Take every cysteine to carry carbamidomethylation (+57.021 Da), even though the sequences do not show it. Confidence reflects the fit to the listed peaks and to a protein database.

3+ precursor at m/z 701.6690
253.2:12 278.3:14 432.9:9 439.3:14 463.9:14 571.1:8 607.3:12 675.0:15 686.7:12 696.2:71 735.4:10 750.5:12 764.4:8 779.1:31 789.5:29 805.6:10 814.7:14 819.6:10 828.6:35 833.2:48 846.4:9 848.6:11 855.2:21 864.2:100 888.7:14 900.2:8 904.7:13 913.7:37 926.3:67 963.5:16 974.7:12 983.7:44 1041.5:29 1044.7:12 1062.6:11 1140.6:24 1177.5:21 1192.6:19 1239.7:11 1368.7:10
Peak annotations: 253.2 = b2; 278.3 = y2; 432.9 = b8++; 439.3 = b4; 463.9 = y9++; 571.1 = y11++; 607.3 = b6; 686.7 = b13++; 735.4 = b7; 750.5 = b14++; 779.1 = b15++; 789.5 = y8; 819.6 = b16-H2O++; 828.6 = b16++; 833.2 = y16++; 846.4 = b8-H2O; 855.2 = b17-H2O++; 864.2 = b17++; 888.7 = y17-H2O++; 904.7 = b18-H2O++; 913.7 = b18++; 926.3 = y18++; 963.5 = b9; 974.7 = y19-H2O++; 983.7 = y19++; 1041.5 = y10; 1062.6 = b10; 1140.6 = y11; 1177.5 = b11; 1239.7 = y12; 1368.7 = y13
Best hit: HN[Deamidated]GEPAQEVVDHGQGVAVMK
Confidence: 0.98
Modifications: deamidation on N2 | Theoretical neutral mass: 2101.9851 Da | Share of listed intensity explained: 81% | Bonds covered: 16 of 19 | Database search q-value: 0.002

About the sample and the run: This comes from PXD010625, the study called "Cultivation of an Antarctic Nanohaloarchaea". Recorded for this sample: run type: fraction series; organism: Candidatus Nanohaloarchaeum antarcticus with Halorubrum lacusprofundi (enrichment co-culture); material: cells (whole cell protein extract); extract: SDS-PAGE gel slice, in-gel trypsin digest; fraction: gel slice below 52 kDa. The protease used was trypsin. Mass spectrometer: Orbitrap Fusion Lumos. Fragments were measured at unit resolution, so match them within 0.5 m/z.